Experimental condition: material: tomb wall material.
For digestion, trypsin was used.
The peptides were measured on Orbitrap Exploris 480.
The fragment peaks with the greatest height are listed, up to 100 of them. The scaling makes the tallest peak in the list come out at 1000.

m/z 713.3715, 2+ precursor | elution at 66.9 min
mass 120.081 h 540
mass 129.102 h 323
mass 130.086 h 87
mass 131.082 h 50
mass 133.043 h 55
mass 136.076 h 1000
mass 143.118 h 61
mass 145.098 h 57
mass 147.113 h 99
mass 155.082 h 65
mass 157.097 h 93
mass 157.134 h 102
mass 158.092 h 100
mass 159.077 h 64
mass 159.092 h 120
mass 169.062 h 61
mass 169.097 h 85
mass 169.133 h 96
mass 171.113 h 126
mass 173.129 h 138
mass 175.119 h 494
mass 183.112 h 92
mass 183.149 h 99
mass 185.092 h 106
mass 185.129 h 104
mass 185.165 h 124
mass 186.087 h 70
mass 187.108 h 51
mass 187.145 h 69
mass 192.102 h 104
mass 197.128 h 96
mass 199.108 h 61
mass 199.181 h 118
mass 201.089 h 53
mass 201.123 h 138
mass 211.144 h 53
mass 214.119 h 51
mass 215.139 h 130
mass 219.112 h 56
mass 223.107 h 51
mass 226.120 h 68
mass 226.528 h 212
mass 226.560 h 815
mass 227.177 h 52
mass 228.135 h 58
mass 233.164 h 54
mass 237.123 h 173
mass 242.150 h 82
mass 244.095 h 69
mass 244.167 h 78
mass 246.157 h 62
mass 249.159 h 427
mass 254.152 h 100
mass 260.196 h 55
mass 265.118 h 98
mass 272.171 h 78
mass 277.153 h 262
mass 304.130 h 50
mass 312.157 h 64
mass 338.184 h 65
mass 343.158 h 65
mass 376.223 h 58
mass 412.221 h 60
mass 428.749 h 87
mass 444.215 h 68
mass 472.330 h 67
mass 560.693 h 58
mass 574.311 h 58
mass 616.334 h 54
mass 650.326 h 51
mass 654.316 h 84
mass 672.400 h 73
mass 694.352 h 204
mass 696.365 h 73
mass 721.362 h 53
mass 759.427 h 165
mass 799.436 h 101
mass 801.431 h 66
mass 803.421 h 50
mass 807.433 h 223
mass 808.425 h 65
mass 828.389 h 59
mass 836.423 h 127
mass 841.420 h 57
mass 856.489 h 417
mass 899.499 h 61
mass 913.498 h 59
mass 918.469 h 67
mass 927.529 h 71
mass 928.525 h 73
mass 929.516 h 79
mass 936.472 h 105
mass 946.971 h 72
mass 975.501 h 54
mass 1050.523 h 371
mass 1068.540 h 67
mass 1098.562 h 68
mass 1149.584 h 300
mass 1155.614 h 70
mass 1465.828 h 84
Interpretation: YLVNEIQEVYR (near certain)
Modified residues: none; Calculated monoisotopic mass: 1424.7300 Da; Intensity explained: 30%; Bonds covered: 7 of 10; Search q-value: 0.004; Termini: one end was not made by the enzyme
Annotated peaks: {"immonium Y": 136.076, "y1-NH3": 158.092, "y1": 175.119, "a2": 249.159, "b2": 277.153, "y2": 338.184, "internal VNE": 343.158, "b3": 376.223, "y5": 694.352, "y6": 807.433, "y7-H2O": 918.469, "y7": 936.472, "y8": 1050.523, "y9": 1149.584}